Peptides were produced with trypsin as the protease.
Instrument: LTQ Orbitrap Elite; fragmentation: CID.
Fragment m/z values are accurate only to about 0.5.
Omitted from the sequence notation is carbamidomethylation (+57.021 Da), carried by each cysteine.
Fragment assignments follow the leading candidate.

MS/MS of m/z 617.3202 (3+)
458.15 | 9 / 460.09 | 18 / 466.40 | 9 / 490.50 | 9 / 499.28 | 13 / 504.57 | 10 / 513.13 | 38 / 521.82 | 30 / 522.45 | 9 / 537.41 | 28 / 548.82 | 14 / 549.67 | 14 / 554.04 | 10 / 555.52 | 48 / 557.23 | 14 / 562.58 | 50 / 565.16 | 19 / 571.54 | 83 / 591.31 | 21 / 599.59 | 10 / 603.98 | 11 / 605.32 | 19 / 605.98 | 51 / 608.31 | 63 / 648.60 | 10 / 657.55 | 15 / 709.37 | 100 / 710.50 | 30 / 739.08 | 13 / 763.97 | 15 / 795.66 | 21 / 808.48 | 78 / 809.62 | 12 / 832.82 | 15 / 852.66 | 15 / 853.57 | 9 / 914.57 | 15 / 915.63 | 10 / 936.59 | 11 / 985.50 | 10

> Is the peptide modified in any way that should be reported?
No.

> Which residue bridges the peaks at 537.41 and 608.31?
The gap amounts to 70.90; the matching residue is alanine (A) at residue mass 71.04.

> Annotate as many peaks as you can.
537.41: y_4; 608.31: y_5 +A; 709.37: y_6 +T; 808.48: y_7 +V; 936.59: y_8 +Q; 763.97: y_13^2+; 832.82: y_14^2+ +H; 555.52: y_14^3+; 565.16: b_5; 914.57: b_8 +EGY; 521.82: b_9^2+ +Q; 571.54: b_10^2+ +V; 657.55: b_12^2+ +TA; 739.08: b_13^2+ +Y; 795.66: b_14^2+ +L; 852.66: b_15^2+ +N; 591.31: y_5-NH3; 710.50: y_6 M+1; 809.62: y_7 M+1; 915.63: b_8 M+1

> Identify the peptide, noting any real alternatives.
ADHKIEGYQVTAYLNK
Probability correct: 99%
Other possibilities: none close

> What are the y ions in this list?
y4, y5, y6, y7, y8, y13 and y14.

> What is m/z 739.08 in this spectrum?
Peak at m/z 739.08, assigned b_13^2+: the first 13 residues (ADHKIEGYQVTAY), charge 2+.